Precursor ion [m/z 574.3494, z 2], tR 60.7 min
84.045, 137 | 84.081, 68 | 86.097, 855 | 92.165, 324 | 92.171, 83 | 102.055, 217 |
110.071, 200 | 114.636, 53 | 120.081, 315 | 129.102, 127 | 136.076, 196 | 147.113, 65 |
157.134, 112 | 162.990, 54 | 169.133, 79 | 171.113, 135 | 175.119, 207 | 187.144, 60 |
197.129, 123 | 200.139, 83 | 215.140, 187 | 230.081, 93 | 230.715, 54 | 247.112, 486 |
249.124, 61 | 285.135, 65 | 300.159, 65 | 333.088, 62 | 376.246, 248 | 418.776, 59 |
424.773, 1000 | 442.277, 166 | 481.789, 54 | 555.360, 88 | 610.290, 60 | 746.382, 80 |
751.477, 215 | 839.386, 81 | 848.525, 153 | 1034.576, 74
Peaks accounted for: 175.12: y1; 442.28: y4; 555.36: y5; 751.48: y7; 376.25: y7++; 848.53: y8; 424.77: y8++; 171.11: b2; 300.16: b3; 169.13: PV-CO internal; 197.13: PV internal; 84.05: immonium E-H2O; 86.10: immonium L/I; 102.06: immonium E
Top hit: LGEPPVLPVAR - almost certain, 99%
Modified residues: none | Elemental formula: C53H90N14O14 | Error: +7.1 ppm | Cleavages seen: 6 of 10 | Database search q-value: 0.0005 | Protein: Protein phosphatase 1 regulatory subunit 29 (Elfn2, Q68FM6) | Location: 459-469 | Taxon: Mus musculus

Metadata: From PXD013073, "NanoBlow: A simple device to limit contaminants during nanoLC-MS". Species: Mus musculus. For digestion, trypsin was used. For these measurements the instrument was Q Exactive and fragmentation was done by HCD.